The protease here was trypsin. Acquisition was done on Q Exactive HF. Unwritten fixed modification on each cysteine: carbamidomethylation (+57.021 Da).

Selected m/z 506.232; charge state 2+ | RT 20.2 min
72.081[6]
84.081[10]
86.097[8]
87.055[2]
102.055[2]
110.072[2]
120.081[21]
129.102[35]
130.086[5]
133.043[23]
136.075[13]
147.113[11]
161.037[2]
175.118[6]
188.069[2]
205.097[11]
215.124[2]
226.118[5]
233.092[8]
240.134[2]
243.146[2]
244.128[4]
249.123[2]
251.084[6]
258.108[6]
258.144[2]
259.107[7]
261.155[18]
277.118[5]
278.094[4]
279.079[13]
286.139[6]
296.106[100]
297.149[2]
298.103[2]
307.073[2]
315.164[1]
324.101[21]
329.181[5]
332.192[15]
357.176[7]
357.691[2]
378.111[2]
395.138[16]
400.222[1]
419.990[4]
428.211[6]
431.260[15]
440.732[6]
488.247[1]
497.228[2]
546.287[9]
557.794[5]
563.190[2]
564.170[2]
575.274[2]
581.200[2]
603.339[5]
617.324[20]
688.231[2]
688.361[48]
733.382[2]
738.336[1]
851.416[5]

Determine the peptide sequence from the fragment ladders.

Neutral precursor mass: 1010.449 Da, from m/z 506.232 at charge 2+.

From the C-terminus, the y series, with water plus one proton (19.018) as its origin:
y1 147.113: +128.095 = K
y2 261.155: +114.042 = N
y3 332.192: +71.037 = A
y4 431.260: +99.068 = V
y5 546.287: +115.027 = D
y6 617.324: +71.037 = A
y7 688.361: +71.037 = A
y8 851.416: +163.055 = Y
From the final y ion to the whole peptide (MH+): 160.04 = C(+57.02)

For the b series, read from the N-terminus and start from a proton (1.007):
b2 324.101: +323.094 = a gap that could be C(+57.02) + Y
b3 395.138: +71.037 = A
b? 581.200: +186.062 = a gap that could be W, or A + D, or E + G

Sequence matched: CYAADVANK (theoretical mass 1010.449 Da).

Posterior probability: 99%
Annotated peaks:
| m/z | ion |
|---|---|
| 296.11 | a2 |
| 688.36 | y7 |
| 129.10 | y1-H2O |
| 133.04 | a1 |
| 324.10 | b2 |
| 617.32 | y6 |
| 261.16 | y2 |
| 395.14 | b3 |
| 332.19 | y3 |
| 431.26 | y4 |
| 136.08 | imm Y |
| 147.11 | y1 |
| 84.08 | imm K-NH3 |
| 546.29 | y5 |
| 357.18 | int. AADV |
| 72.08 | imm V |
| 258.11 | int. AAD |
| 286.14 | int. ADV |
| 130.09 | y1-NH3 |
| 851.42 | y8 |
| 244.13 | y2-NH3 |
| 497.23 | precursor-H2O^2 |
| 563.19 | b5-H2O |
| 243.15 | y2-H2O |
| 87.06 | imm N |
| 581.20 | b5 |
| 315.16 | y3-NH3 |